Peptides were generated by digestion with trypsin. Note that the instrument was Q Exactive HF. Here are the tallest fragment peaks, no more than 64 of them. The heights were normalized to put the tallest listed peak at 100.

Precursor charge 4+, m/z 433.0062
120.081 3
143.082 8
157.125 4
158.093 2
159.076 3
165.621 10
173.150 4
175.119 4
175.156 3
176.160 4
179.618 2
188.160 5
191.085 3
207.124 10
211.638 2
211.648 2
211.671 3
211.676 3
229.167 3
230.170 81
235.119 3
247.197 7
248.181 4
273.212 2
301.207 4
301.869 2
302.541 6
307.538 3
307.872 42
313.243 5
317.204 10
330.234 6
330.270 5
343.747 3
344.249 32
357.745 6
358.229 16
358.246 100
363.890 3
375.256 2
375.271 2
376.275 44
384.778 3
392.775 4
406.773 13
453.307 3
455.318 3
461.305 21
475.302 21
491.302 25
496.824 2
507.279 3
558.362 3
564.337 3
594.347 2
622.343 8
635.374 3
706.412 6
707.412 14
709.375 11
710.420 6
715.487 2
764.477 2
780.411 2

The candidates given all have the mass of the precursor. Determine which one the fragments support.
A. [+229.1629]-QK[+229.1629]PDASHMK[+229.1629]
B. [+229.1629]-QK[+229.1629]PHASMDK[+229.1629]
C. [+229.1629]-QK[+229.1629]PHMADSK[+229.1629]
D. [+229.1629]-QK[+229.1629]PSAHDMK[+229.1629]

The peptide is [+229.1629]-QK[+229.1629]PHASMDK[+229.1629] (B). Count the b and y ions that match: 5 for A, 11 for B, 8 for C and 6 for D.

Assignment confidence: 0.99
Explained peaks: int AS at 159.076; int PH-CO at 207.124; cleaved tag at 230.170; int PH at 235.119; b4^3+ at 317.204; a1 at 330.234; b1 at 358.229; b2^2+ at 358.246; y1 at 376.275; b3^2+ at 406.773; int K[+229.1629]P at 455.318; b4^2+ at 475.302; y2 at 491.302; y3 at 622.343; y4 at 709.375; b2 at 715.487; y5 at 780.411